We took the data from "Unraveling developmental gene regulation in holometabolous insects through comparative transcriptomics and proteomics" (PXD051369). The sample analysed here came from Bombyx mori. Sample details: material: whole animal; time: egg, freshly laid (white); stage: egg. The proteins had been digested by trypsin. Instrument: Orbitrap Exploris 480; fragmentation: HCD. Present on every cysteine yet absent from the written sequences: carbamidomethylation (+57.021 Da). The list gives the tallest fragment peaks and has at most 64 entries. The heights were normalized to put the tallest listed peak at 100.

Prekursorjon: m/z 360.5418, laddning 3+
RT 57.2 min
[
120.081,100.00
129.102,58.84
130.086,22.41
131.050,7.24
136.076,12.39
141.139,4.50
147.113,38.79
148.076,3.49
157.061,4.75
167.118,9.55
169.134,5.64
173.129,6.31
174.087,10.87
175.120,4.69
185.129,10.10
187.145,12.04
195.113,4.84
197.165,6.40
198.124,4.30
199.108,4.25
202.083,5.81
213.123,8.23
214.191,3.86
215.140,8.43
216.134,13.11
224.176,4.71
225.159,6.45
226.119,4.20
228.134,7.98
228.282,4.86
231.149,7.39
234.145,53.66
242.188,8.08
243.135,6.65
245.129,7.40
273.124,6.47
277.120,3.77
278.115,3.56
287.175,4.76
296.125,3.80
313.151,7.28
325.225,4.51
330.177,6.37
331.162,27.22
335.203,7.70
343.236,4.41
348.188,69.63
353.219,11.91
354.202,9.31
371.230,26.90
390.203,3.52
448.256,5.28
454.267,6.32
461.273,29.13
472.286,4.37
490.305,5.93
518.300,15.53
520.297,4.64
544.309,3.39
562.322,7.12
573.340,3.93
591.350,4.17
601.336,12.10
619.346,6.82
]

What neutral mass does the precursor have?
The neutral mass is 1078.604 Da, from (m/z − 1.00728) × 3.

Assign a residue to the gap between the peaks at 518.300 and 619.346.
For a gap of 101.046, the match is threonine (T), with residue mass 101.048.

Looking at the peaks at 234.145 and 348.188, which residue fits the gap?
The match is asparagine (N): gap 114.043, residue mass 114.043.

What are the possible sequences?
KLEFTINSK
P(correct): 99%

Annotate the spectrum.
147.113 = y(1) +K; 234.145 = y(2) +S; 348.188 = y(3) +N; 461.273 = y(4) +I; 562.322 = y(5) +T; 242.188 = b(2) +KL; 371.230 = b(3) +E; 518.300 = b(4) +F; 619.346 = b(5) +T; 129.102 = y(1)-H2O; 130.086 = y(1)-NH3; 216.134 = y(2)-H2O; 330.177 = y(3)-H2O; 331.162 = y(3)-NH3; 544.309 = y(5)-H2O; 224.176 = b(2)-H2O; 225.159 = b(2)-NH3; 353.219 = b(3)-H2O; 354.202 = b(3)-NH3; 601.336 = b(5)-H2O; 214.191 = a(2); 343.236 = a(3); 490.305 = a(4); 591.350 = a(5); 174.087 = int. NS-CO; 187.145 = int. TI-CO; 202.083 = int. NS; 215.140 = int. TI; 228.134 = int. IN; 243.135 = int. LE; 277.120 = int. EF; 390.203 = int. LEF; 120.081 = F immonium

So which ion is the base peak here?
mz=120.081; ion=F immonium; description=the immonium ion of phenylalanine

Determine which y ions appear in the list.
y1, y2, y3, y4 and y5.

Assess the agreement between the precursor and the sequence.
The error is +1.2 ppm relative to the theoretical m/z of 360.5414.